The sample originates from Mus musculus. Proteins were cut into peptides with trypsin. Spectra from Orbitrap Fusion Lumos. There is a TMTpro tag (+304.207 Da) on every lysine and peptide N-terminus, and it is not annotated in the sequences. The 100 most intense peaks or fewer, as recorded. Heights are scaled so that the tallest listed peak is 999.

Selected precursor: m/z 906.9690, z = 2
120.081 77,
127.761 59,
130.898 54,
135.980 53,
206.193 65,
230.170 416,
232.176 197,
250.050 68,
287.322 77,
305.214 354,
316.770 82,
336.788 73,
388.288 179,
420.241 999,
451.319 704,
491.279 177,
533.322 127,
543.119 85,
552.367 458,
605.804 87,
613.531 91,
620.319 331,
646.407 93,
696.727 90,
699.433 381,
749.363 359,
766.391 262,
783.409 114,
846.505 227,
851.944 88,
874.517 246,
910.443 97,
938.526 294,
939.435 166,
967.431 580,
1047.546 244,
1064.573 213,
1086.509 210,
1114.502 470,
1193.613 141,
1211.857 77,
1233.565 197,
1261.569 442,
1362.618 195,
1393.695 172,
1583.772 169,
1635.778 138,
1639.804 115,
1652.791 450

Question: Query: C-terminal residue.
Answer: It is lysine (K).

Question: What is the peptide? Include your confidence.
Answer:
#1 DAEEW(diox)FFTK - high, 90%

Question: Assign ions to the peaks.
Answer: 120.081 is imm F; 305.214 is whole tag; 420.241 is b1; 451.319 is y1; 491.279 is b2; 552.367 is y2; 620.319 is b3; 699.433 is y3; 749.363 is b4; 846.505 is y4; 939.435 is a5; 967.431 is b5; 1047.546 is y5-NH3; 1064.573 is y5; 1086.509 is a6; 1114.502 is b6; 1193.613 is y6; 1261.569 is b7; 1362.618 is b8; 1393.695 is y8

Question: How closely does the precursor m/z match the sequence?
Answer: The expected m/z is 906.9686, making the error +0.4 ppm.